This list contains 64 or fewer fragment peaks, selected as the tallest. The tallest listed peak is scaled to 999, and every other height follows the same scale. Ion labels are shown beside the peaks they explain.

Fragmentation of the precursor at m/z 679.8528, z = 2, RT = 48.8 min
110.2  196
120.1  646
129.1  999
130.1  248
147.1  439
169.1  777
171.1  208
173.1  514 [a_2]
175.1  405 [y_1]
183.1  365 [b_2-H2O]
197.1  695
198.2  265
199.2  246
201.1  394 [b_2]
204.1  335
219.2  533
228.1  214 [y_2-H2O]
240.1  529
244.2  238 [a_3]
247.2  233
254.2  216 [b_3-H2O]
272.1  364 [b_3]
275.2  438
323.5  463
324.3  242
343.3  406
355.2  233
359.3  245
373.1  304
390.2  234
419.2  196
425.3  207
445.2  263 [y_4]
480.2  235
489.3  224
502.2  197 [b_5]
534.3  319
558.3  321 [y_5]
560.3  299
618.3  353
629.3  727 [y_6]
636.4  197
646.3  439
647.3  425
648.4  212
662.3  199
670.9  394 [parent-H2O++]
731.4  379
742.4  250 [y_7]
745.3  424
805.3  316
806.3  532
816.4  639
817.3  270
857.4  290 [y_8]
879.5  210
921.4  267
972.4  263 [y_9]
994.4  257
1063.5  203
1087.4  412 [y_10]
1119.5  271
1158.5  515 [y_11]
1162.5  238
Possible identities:
#1 VTADDDIALQAAR (0.99)
Modifications: none
Chemical formula: C56H95N17O22
Intensity explained: 28%
Cleavages seen: 9 of 12
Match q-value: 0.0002
Species: Salmonella phage
Neutral mass: 1357.691 Da

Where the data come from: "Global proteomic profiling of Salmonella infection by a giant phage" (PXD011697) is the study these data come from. The sample under study is from Salmonella phage SPN3US. The sample: material: cells; medium: M9CA medium with glucose. The enzyme used for digestion was trypsin. The experiment used Orbitrap Fusion Lumos as its mass spectrometer. Expect fragment mass errors of up to 0.5 m/z.